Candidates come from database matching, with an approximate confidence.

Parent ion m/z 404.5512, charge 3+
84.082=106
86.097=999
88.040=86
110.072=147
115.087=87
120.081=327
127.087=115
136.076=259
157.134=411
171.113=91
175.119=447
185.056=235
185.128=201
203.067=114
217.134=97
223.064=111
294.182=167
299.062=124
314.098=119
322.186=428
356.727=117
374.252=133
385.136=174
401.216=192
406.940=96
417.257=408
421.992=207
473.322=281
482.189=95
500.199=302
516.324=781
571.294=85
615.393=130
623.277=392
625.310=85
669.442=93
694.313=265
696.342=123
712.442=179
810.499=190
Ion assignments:
m/z 175.119: y1+
m/z 417.257: y3+
m/z 516.324: y4+
m/z 615.393: y5+
m/z 712.442: y6+
m/z 356.727: y6++
m/z 294.182: y8+++
m/z 500.199: b5+
m/z 314.098: b3-H2O+
m/z 385.136: b4-H2O+
m/z 482.189: b5-H2O+
m/z 88.040: a1+
m/z 203.067: a2+
Peptide matches:
* DDTAPPVVAK[Carbamyl]R (confidence 90%)
Modifications: carbamylation on K10
Precursor mass error: +1.0 ppm
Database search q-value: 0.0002
From protein: site-specific DNA-methyltransferase (adenine-specific) (PA2735, Q9I0A7)
Species: Pseudomonas aeruginosa
Measured neutral mass: 1210.632 Da

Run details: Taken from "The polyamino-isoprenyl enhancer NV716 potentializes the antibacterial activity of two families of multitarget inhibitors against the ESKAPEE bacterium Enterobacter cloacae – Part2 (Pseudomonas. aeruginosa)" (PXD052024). The sample derives from Pseudomonas aeruginosa BWHPSA046. Experimental condition: strain: PAO1; material: total cell lysate; extract: streptavidin enrichment of desthiobiotin-clicked proteins. The protein sample was treated with trypsin for digestion. For these measurements the instrument was Q Exactive Plus. Fragments with a clear isotope pattern were recalculated as singly charged ions.